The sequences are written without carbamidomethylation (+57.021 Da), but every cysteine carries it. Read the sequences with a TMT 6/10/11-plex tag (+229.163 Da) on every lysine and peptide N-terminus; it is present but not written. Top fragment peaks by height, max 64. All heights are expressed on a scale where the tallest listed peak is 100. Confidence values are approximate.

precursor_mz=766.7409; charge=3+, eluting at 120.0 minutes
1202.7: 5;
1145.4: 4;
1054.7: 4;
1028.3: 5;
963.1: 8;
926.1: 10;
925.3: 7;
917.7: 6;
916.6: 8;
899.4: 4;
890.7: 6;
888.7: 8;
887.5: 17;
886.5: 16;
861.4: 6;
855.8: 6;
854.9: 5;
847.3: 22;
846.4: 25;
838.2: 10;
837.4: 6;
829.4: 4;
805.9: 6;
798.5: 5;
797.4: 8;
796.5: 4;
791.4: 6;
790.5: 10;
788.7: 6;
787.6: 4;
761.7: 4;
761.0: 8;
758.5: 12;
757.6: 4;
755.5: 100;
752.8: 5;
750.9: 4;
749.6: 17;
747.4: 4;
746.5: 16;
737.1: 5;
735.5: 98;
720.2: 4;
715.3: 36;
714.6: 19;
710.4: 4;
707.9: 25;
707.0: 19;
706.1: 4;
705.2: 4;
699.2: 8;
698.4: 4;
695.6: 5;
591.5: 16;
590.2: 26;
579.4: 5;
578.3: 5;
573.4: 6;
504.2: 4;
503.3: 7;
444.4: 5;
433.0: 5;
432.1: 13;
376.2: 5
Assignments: y6 (590.2); y14++ (707.0); b7 (886.5); y4 (432.1); y8 (790.5); y5 (503.3); y8 M+1 (791.4); y9 (861.4); y4 M+1 (433.0); y17++ (829.4)
Putative IDs:
- AVLQSGTPNGPWATVSAGEAR | 90%
Mods: only the fixed ones
Molecular formula: C97[13C]4H161N28[15N]O32
Mass error: +1.8 ppm
Intensity explained: 15%
Backbone bonds with an ion: 7 of 20
Protein's organism: Mus musculus
Precursor neutral mass: 2297.201 Da

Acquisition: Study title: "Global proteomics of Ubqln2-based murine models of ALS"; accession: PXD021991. The study covers Homo sapiens and Mus musculus. The sample: material: hippocampus; tmt channels: Ubqln2 knockout and wild type littermates mixed; method: TMT10-plex SPS-MS3, Orbitrap Fusion; fraction: 11. Proteolysis: trypsin. Fragmentation was done with CID. Fragment masses are of low resolution, good to about 0.5 m/z.